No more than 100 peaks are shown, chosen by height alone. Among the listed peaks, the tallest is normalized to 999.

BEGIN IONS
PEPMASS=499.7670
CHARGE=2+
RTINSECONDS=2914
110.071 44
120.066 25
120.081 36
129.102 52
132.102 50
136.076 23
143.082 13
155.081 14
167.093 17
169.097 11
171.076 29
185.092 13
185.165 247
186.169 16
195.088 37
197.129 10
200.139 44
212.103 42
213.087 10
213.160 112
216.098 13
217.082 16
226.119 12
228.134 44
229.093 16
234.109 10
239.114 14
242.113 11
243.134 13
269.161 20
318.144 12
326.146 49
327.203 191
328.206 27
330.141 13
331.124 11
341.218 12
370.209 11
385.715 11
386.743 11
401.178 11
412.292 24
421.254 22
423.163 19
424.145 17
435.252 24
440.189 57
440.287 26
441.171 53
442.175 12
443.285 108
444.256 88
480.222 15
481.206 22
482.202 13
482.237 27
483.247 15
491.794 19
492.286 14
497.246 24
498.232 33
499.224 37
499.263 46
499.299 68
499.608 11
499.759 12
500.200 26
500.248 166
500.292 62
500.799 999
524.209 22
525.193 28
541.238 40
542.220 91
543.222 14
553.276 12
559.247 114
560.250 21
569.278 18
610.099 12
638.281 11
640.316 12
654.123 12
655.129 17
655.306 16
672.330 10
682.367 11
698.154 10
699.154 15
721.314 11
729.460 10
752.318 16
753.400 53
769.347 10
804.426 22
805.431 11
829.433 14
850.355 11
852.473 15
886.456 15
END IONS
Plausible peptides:
1. VINLPNNNT - 98%
Chemical formula: C42H71N13O15; Theoretical neutral mass: 997.5193 Da; Bonds covered: 5 of 8; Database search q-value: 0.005; Protein: Carbamoyl-phosphate synthase [ammonia], mitochondrial (CPS1, P31327); Order not shown by the fragments: V1-I2, P5-N7
What each peak is:
120.066: y1
185.165: a2
186.169: a2 isotope
213.160: b2
216.098: y2-H2O
217.082: y2-NH3
234.109: y2
326.146: int. PNN
327.203: b3
328.206: b3 isotope
330.141: y3-H2O
331.124: y3-NH3
341.218: int. INL
412.292: a4
440.189: int. PNNN
440.287: b4
541.238: y5-H2O
542.220: y5-NH3
543.222: y5-NH3 isotope
559.247: y5
560.250: y5 isotope
655.306: y6-NH3
672.330: y6
769.347: y7-NH3

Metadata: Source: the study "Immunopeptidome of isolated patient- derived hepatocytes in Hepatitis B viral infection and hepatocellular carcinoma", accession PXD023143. The sample was prepared from Homo sapiens. Conditions of this sample: extract: HLA-I bound peptides (immunoprecipitation). Measurement was carried out with no protease digestion. Recorded with HCD fragmentation (instrument: Orbitrap Fusion Lumos).